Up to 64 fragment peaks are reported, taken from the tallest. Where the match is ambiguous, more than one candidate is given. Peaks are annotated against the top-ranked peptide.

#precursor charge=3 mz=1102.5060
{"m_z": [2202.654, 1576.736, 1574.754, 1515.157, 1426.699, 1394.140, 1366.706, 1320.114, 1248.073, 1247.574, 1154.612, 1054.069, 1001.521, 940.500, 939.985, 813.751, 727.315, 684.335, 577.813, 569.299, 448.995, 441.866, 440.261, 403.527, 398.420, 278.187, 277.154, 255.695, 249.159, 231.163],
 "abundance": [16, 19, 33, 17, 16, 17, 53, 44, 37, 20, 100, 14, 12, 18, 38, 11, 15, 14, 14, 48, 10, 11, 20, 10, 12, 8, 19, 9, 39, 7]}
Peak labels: 440.261 y4, 569.299 y5, 684.335 y6, 1154.612 y10, 577.813 y10(2+), 1366.706 y12, 1247.574 y22(2+), 277.154 b2, 249.159 a2, 1248.073 y22(2+) iso1
Possible identities:
#1 YLGDAFGSPQTDHGFETDPDPFLLDEPAPR selected as M+1 (0.30)
#2 YLGDAFGSPQ(deam)TDHGFETDPDPFLLDEPAPR (0.30)
Measured neutral mass: 3304.496 Da (M+1 peak)

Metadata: Source organism: Homo sapiens. Conditions of this sample: run type: fraction series; strain: MHCC97H; material: cells; health: hepatocellular carcinoma; method: Q Exactive, data-dependent LC-MS/MS; fraction: fraction 3. Dissociation method: HCD.